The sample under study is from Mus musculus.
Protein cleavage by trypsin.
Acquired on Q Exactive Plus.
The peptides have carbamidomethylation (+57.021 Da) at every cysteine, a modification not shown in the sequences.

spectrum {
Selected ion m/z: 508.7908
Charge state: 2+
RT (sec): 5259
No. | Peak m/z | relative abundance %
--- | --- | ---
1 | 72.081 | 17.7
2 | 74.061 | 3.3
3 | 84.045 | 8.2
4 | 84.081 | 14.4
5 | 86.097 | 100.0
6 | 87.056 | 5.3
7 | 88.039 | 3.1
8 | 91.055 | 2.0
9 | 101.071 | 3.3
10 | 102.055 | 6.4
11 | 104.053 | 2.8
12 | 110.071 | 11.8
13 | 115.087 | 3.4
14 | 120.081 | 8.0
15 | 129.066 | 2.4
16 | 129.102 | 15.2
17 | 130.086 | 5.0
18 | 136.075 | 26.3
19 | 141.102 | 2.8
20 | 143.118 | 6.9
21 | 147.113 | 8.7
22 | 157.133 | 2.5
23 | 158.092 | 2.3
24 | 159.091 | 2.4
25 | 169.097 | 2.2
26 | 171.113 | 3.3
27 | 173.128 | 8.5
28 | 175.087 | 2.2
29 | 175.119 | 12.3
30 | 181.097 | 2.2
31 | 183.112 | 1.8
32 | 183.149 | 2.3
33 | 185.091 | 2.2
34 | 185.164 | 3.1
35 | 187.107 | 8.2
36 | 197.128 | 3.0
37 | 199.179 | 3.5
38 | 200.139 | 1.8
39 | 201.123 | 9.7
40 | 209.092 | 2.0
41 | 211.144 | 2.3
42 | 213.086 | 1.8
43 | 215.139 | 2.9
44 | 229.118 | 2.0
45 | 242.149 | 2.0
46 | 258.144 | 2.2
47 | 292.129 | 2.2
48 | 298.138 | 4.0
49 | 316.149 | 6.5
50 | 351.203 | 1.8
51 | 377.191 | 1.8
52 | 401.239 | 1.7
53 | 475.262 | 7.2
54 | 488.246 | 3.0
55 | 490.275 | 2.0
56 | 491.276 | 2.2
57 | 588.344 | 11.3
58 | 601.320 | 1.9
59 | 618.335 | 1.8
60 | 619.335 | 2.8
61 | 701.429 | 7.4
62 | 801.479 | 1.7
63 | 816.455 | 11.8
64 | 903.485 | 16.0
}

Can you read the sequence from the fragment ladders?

Precursor: m/z 508.7908; charge: 2+; neutral mass: 1015.567 Da.

y series, C-terminal residue first, counted from water plus a proton (19.018):
y1 175.119: +156.101 = R
y? 475.262: +300.143 = a stretch that the mass alone does not identify
y? 588.344: +113.082 = L/I
y? 701.429: +113.085 = L/I
y? 816.455: +115.026 = D
y? 903.485: +87.030 = S
What remains between the final y ion and the whole peptide (MH+)? 113.09 = L/I

b series, N-terminal residue first, counted from a proton (1.007):
b2 201.123: +200.116 = a gap (could be L/I + S, or T + V, in either order)
b3 316.149: +115.026 = D

Sequence with mass gaps: LSDLL[300.143 Da]R. I and L are not distinguished.

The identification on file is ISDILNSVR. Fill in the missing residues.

300.143 = NSV (calculated 300.143)
Whole peptide: calculated 1015.566 Da, measured 1015.567.

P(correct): 0.99
Annotated peaks:
72.081 → V immonium
86.097 → L/I immonium
87.056 → N immonium
88.039 → D immonium
158.092 → y1-NH3
169.097 → internal SV-H2O
173.128 → a2
175.119 → y1
183.112 → b2-H2O
187.107 → internal SV
201.123 → b2
229.118 → internal DI
298.138 → b3-H2O
316.149 → b3
475.262 → y4
588.344 → y5
701.429 → y6
816.455 → y7
903.485 → y8